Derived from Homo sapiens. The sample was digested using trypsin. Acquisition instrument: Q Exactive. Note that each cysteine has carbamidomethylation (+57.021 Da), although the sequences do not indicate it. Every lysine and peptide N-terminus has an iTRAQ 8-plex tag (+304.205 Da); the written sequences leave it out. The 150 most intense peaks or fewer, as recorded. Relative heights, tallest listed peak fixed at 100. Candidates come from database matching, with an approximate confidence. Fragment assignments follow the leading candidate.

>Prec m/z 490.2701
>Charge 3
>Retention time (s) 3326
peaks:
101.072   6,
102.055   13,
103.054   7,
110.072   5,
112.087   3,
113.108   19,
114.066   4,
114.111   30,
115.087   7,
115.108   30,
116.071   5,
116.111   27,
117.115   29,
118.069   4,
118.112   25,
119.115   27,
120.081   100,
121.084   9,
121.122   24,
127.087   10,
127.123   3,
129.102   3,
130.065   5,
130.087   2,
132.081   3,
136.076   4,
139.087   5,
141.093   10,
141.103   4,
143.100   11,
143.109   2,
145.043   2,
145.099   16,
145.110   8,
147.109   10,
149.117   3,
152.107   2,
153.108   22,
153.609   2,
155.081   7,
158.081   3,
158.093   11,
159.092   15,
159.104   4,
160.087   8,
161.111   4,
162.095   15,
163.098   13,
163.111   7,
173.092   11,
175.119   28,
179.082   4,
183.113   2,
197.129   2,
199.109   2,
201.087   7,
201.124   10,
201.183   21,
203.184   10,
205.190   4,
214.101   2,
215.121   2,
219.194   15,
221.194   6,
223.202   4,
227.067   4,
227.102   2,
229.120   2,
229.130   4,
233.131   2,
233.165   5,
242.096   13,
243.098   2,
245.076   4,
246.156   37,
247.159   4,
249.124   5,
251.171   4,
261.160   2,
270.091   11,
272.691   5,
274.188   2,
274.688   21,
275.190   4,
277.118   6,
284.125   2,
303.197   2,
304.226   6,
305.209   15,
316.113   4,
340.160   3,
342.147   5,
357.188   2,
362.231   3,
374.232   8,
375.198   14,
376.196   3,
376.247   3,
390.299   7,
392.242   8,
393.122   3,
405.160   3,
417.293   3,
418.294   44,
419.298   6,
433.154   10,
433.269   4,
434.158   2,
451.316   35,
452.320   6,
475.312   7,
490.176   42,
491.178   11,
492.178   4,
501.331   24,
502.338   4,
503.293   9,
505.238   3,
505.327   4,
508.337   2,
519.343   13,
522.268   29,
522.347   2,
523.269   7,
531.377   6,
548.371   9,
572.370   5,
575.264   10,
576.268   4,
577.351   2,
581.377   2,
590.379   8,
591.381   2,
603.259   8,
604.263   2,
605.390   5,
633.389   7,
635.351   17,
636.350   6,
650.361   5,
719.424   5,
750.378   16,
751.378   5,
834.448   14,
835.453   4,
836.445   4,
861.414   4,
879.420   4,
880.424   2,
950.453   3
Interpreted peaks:
* 102.055 = imm(E)
* 112.087 = imm(R-17)
* 113.108 = reporter
* 114.111 = reporter
* 115.108 = reporter
* 116.111 = reporter
* 117.115 = reporter
* 118.112 = reporter
* 119.115 = reporter
* 121.122 = reporter
* 158.093 = y1-17
* 175.119 = y1
* 229.130 = y2-17
* 246.156 = y2
* 247.159 = y2 isotope
* 316.113 = internal AED
* 357.188 = y3-18
* 375.198 = y3
* 390.299 = a1
* 418.294 = b1
* 419.298 = b1 isotope
* 501.331 = b2-18
* 502.338 = b2-18 isotope
* 505.238 = y4-17
* 519.343 = b2
* 522.268 = y4
* 523.269 = y4 isotope
* 572.370 = b3-18
* 590.379 = b3
* 591.381 = b3 isotope
* 635.351 = y5
* 636.350 = y5 isotope
* 719.424 = b4
* 750.378 = y6
* 751.378 = y6 isotope
* 834.448 = b5
* 835.453 = b5 isotope
* 861.414 = y7-18
* 879.420 = y7
* 880.424 = y7 isotope
* 950.453 = y8
ID: LTAEDLFEAR (secure, 99%)
Modified residues: only the fixed ones; Chemical formula: C58[13C]7H105N16[15N]O21; Calculated monoisotopic mass: 1467.7876 Da; Precursor mass error: +0.6 ppm; Matched intensity: 41%; Bond coverage: 9 of 9; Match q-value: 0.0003; Measured neutral mass: 1467.788 Da; Order not fixed by the main ion series: none